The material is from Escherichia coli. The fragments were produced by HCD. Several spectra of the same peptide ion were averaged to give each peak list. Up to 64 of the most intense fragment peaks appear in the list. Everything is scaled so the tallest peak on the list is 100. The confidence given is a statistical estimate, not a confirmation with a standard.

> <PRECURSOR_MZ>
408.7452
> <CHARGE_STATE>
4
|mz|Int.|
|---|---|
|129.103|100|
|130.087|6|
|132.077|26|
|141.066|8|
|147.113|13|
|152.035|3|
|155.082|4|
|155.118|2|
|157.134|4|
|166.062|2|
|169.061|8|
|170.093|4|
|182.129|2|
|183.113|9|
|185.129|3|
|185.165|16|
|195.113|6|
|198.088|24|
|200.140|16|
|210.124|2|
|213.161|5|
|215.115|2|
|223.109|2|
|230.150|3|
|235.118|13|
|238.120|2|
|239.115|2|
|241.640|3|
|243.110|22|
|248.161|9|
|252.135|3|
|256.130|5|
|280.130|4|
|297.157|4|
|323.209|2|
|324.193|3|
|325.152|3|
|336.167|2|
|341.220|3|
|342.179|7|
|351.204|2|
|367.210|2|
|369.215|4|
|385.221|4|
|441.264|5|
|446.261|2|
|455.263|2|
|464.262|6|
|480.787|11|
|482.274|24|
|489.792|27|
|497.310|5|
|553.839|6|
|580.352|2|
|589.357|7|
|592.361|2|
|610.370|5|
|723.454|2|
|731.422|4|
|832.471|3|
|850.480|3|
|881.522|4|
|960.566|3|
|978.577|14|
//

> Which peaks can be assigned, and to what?
y1-H2O	129.10
y9^2	489.79
y4	482.27
b2	243.11
y9	978.58
y1	147.11
y9-H2O^2	480.79
y2	248.16
b3	342.18
y11^2	589.36
y1-NH3	130.09
y4-H2O	464.26
y10^2	553.84
internal-PGT	256.13
y5	610.37
internal-PGTIK	497.31
y8^2	441.26
y3	385.22
y8	881.52
internal-PGTI	369.22
b3-NH3	325.15
internal-QVL	341.22
y9-H2O	960.57
y4^2	241.64
y2-H2O	230.15
y11-H2O^2	580.35
internal-PGT-H2O	238.12
y3-H2O	367.21
y6	723.45
a2	215.12
internal-PHT	336.17
b9-H2O^2	446.26
y5-H2O	592.36
b4	455.26

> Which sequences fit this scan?
(+57.02)-GQVLAKPGTIKPHTK (0.99)

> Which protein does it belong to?
Elongation factor Tu 2 (tufB, P0CE48), residues 290 to 304; number of other genes with the same peptide: 1.